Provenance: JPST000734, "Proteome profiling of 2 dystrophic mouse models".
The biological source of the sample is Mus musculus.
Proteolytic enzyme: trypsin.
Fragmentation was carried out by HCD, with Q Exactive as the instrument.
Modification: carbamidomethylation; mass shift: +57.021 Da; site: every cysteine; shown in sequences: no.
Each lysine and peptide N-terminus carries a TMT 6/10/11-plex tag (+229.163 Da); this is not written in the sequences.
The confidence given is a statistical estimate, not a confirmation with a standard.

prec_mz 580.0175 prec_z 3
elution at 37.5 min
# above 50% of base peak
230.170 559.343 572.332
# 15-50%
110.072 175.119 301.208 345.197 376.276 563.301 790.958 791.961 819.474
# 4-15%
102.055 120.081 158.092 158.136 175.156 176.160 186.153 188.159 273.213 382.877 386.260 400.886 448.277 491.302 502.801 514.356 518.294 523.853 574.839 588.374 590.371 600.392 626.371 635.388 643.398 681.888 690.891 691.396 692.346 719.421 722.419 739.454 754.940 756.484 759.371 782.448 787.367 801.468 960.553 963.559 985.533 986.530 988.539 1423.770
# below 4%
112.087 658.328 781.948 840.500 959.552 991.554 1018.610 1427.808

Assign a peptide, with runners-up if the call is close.
#1 AFDEVKVDK - 99%

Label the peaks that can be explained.
376.276  y1+
491.302  y2+
590.371  y3+
523.853  y5++
588.374  y6++
719.421  y8++
301.208  b1+
448.277  b2+
563.301  b3+
692.346  b4+
574.839  b6++
681.888  b8++
273.213  a1+
102.055  immonium E
120.081  immonium F
230.170  whole tag

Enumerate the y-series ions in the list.
y1, y2, y3, y5, y6 and y8.

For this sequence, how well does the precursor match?
The theoretical m/z is 580.0167, which gives an error of +1.5 ppm.

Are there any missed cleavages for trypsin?
Yes; the enzyme missed 1, after K6.